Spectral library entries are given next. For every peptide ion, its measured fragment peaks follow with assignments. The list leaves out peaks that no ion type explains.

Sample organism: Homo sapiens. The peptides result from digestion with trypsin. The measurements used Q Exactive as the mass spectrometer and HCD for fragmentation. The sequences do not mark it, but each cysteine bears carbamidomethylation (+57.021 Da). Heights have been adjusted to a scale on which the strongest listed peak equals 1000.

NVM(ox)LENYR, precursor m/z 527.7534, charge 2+
84.045(108) imm. E-H2O
86.097(754) imm. L/I
87.056(119) a(1)
102.055(124) imm. E
136.076(179) imm. Y
175.118(172) y(1)
186.124(1000) a(2)
214.118(228) b(2)
361.153(140) b(3)
452.226(107) y(3)
495.753(120) precursor-CH4SO 2+
581.267(242) y(4)
694.351(483) y(5)
777.389(458) y(6)-CH4SO
841.386(673) y(6)
ID confidence: confident